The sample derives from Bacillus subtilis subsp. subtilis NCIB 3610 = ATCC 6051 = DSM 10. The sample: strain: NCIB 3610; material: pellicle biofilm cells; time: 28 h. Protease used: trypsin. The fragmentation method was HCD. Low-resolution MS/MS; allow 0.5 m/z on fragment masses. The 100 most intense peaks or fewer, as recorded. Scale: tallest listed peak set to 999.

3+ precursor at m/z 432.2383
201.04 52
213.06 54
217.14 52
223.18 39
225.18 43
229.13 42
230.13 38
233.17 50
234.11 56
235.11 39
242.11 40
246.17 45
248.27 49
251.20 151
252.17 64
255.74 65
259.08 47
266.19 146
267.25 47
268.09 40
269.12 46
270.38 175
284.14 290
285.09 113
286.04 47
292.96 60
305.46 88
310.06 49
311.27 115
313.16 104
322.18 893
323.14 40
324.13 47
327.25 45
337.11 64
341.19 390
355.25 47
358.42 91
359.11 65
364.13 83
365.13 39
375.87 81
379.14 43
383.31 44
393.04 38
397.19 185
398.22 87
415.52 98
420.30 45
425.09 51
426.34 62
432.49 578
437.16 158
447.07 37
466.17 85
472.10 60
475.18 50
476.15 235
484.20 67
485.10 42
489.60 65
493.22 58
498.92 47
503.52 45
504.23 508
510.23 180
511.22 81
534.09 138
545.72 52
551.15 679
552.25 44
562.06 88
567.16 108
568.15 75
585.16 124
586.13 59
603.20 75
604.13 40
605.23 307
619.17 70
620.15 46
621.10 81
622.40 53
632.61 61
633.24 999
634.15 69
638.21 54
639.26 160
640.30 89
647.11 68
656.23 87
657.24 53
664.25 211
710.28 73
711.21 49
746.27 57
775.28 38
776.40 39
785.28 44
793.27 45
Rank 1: GIT(-h2o)TETAELLHK (long shot); else GITT(-h2o)ETAELLHK (long shot)
The doubt is over which residue is modified.
Measured neutral mass: 1293.693 Da
Explained peaks, taking the likeliest candidate:
| m/z | ion |
|---|---|
| 284.14 | y2 |
| 337.11 | b4-H2O |
| 397.19 | y3 |
| 466.17 | b5-H2O |
| 484.20 | b5 |
| 510.23 | y4 |
| 511.22 | y4 isotope |
| 567.16 | b6-H2O |
| 585.16 | b6 |
| 586.13 | b6 isotope |
| 639.26 | y5 |
| 656.23 | b7 |
| 710.28 | y6 |
| 785.28 | b8 |